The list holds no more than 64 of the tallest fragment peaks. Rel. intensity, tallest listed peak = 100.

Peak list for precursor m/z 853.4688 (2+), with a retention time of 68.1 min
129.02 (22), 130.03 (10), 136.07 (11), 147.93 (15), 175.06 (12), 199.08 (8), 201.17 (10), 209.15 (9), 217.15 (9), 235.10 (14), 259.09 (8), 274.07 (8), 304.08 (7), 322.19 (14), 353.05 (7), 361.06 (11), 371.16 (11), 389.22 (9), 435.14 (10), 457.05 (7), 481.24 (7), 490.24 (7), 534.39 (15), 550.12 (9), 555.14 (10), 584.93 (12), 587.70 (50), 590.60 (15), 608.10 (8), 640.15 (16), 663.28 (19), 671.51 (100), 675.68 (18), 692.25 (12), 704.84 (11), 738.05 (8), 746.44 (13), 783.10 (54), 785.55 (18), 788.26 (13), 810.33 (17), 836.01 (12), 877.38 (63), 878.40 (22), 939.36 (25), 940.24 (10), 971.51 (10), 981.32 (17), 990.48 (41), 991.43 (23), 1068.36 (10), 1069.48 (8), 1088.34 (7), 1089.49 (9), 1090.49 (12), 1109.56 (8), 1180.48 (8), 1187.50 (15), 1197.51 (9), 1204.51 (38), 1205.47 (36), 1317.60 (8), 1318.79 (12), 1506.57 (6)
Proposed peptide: ISSTIDVIGQTTTITR (0.99)
PTMs: none
Molecular formula: C72H128N20O27
Calculated mass: 1704.9258 Da
Precursor error: -1.6 ppm
Intensity explained: 28%
Measured neutral mass: 1704.923 Da
Residues whose order the peaks leave open: I1-S2, S3-I5, G9-Q10, T13-T15
Peak labels: 175.06: y1, 201.17: b2, 259.09: y2-NH3, 361.06: a4, 371.16: b4-H2O or y3-H2O, 389.22: y3 or b4, 490.24: y4, 692.25: y6, 877.38: y8, 878.40: y8 13C, 990.48: y9, 991.43: y9 13C, 1089.49: y10, 1187.50: y11-NH3, 1204.51: y11, 1317.60: y12 or b13

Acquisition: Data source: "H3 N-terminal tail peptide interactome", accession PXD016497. Source organism: Xenopus laevis. Streptavidin beads carrying biotinylated H3.3 tail peptides incubated with interphase or mitotic egg extracts, washed, on-bead trypsin/LysC digestion, C18 StageTip desalting; RSLCnano nanoLC coupled to an Orbitrap Fusion Tribrid; Sequest HF search (Proteome Discoverer). Sample conditions: material: egg extract; extract: biotinylated H3.3 N-terminal tail peptide pull-down, streptavidin beads. Proteolytic enzyme: trypsin. Ion dissociation was performed by HCD. Fragment masses are of low resolution, good to about 0.5 m/z.